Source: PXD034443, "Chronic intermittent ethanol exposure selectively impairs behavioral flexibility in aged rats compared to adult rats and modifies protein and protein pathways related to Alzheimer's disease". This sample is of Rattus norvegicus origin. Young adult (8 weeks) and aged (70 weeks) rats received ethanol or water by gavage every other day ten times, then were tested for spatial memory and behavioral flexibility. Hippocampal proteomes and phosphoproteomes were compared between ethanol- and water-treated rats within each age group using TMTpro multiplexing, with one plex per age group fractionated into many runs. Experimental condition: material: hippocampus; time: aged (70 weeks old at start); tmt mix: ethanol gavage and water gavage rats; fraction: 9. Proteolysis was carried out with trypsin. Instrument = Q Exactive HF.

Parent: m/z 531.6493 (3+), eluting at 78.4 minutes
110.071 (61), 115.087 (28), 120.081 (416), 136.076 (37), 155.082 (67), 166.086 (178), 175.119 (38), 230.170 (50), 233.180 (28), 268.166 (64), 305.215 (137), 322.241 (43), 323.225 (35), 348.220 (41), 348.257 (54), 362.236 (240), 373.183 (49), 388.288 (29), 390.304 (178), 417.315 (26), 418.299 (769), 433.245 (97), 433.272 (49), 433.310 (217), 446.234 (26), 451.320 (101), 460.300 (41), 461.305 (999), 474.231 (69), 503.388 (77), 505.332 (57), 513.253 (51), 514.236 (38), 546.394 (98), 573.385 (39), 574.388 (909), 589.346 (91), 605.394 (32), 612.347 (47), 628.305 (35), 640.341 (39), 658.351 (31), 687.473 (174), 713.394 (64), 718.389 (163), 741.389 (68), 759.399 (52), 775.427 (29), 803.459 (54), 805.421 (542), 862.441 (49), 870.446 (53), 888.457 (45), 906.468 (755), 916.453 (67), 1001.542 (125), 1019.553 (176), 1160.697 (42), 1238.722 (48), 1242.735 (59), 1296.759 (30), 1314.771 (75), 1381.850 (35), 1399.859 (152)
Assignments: imm F = 120.081, int(PG) = 155.082, y1+ = 166.086, int(PGI) = 268.166, cleaved tag = 305.215, b1+ = 362.236, int(SER) = 373.183, y4+ = 433.245, a2+ = 433.310, b2+ = 461.305, int(TSER) = 474.231, a3+ = 546.394, b3+ = 574.388, y5+ = 589.346, b4+ = 687.473, y6+ = 718.389, y7+ = 805.421, y8-H2O+ = 888.457, y8+ = 906.468, y9-H2O+ = 1001.542, y9+ = 1019.553, b8+ = 1160.697, b10-H2O+ = 1296.759, b10+ = 1314.771
Top hit: [+304.2071]-GVILTSERPGIF, 0.99
Mods: a TMTpro tag on the N-terminus; Cleavages seen: 10 of 11; Protein match: Enoyl-CoA delta isomerase 1, mitochondrial (Eci1, P23965); Organism: Rattus norvegicus; Precursor neutral mass: 1591.926 Da; Order not fixed by the main ion series: P9-G10